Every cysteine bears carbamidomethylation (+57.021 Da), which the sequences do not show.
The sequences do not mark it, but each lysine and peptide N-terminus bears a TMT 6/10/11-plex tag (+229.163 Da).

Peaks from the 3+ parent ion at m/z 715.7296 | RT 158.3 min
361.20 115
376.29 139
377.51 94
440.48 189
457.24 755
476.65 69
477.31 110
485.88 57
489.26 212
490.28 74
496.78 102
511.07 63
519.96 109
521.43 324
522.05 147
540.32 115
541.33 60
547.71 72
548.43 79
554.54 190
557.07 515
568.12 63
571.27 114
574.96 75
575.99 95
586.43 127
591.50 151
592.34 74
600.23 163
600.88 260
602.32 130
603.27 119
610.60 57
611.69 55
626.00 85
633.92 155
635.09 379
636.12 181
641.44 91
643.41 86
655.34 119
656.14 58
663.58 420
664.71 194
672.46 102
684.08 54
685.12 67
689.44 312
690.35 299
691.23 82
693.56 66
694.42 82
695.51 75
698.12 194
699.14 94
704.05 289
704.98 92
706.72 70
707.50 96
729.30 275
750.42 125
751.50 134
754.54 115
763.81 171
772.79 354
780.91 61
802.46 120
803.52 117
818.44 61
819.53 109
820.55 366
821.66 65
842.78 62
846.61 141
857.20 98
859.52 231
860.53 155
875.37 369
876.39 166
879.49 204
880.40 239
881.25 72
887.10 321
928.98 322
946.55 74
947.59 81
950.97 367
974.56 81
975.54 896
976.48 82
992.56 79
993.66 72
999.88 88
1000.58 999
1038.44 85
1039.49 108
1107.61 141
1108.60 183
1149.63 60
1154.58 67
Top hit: NIAIISEAASSGISLQADR
Conf.: probable
Chemical formula: C88[13C]4H158N25[15N]O32; Bond coverage: 12 of 18; From protein: Protein strawberry notch homolog 1 (SBNO1, A3KN83); Organism: Homo sapiens; Neutral mass: 2144.167 Da
Peak assignments:
457.24	b2
557.07	b9^2
663.58	b12-H2O^2
635.09	b11-H2O^2
772.79	b14^2
928.98	b17^2
689.44	y6
859.52	y8
489.26	y4
860.53	y8 isotope
602.32	y5
802.46	y7
754.54	b5
361.20	y3
672.46	b12^2 or y6-NH3
641.44	b4
490.28	y4 isotope
946.55	y9

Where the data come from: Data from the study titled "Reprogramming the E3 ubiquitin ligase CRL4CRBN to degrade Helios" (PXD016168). Sampled organism(s): Homo sapiens. Proteins were subjected to digestion with trypsin. The fragmentation method was CID, and the measurements were made on Orbitrap Fusion Lumos. Fragment m/z values are accurate only to about 0.5.